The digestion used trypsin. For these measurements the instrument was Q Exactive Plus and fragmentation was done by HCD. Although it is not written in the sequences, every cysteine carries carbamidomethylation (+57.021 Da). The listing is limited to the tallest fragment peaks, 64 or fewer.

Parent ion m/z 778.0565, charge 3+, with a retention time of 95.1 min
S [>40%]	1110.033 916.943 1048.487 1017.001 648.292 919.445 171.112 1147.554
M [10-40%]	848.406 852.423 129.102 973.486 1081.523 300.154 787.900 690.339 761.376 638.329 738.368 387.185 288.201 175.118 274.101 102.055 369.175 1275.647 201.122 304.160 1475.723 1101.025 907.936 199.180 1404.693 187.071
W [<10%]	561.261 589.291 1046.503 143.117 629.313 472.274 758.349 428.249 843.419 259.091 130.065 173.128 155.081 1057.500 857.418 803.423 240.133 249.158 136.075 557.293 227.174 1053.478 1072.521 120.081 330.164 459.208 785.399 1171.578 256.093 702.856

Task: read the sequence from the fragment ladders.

For precursor m/z 778.0565 and charge 3+: neutral mass 2331.148 Da.

Starting from water plus a proton (19.018), the y series reads from the C-terminus:
y1 175.118: +156.100 = R
y2 304.160: +129.042 = E
y4 561.261: +257.101 = a gap that may be A + W, or C(+57.02) + P, or E + Q (this step gives no order)
y5 648.292: +87.031 = S
y6 761.376: +113.084 = L/I
y7 848.406: +87.030 = S
y8 919.445: +71.039 = A
y9 1048.487: +129.042 = E
y10 1147.554: +99.067 = V
y11 1275.647: +128.093 = K
y12 1404.693: +129.046 = E
y13 1475.723: +71.030 = A
Last y ion to MH+: 856.43 = a gap that this step does not resolve

b series, read from the N-terminus, beginning at a proton (1.007):
b2 171.112: +170.105 = a gap that may be A + V, or G + L/I (this step gives no order)
b3 300.154: +129.042 = E
b4 387.185: +87.031 = S
b6 629.313: +242.128 = a gap that may be E + L/I, or K + N (this step gives no order)
b7 758.349: +129.036 = E
b8 857.418: +99.069 = V
b10 1057.500: +200.082 = a gap that may be A + E (this step gives no order)

From these steps alone: [170.105]ES[242.128]EVAEKVEASLS[257.101]ER. Mass does not tell L from I, so L stands for either.

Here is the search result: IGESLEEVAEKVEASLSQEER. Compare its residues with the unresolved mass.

170.105 Da is IG, whose residues add up to 170.106.
242.128 Da is LE, whose residues add up to 242.127.
257.101 Da is QE, whose residues add up to 257.101.
Peptide mass: 2331.144 Da (calculated).

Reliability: 0.99
Fragment assignments: 1110.033 = y20^2+, 916.943 = y16^2+, 1048.487 = y9, 1017.001 = y18^2+, 648.292 = y5, 919.445 = y8, 171.112 = b2, 1147.554 = y10, 848.406 = y7, 852.423 = y15^2+, 973.486 = y17^2+, 1081.523 = y19^2+, 300.154 = b3, 787.900 = y14^2+, 761.376 = y6, 638.329 = y11^2+, 738.368 = y13^2+, 387.185 = b4, 175.118 = y1, 274.101 = int(GES), 102.055 = imm E, 369.175 = b4-H2O, 1275.647 = y11, 201.122 = int(SL), 304.160 = y2, 1475.723 = y13, 1101.025 = y20-H2O^2+, 907.936 = y16-H2O^2+, 1404.693 = y12, 187.071 = int(GE), 561.261 = y4, 143.117 = a2, 629.313 = b6, 758.349 = b7, 428.249 = int(VAEK), 843.419 = y15-H2O^2+, 259.091 = int(EE), 173.128 = int(SL-CO), 1057.500 = b10, 857.418 = b8, 1072.521 = y19-H2O^2+, 330.164 = int(ESL), 459.208 = int(ESLE), 256.093 = int(GES-H2O), 702.856 = y12^2+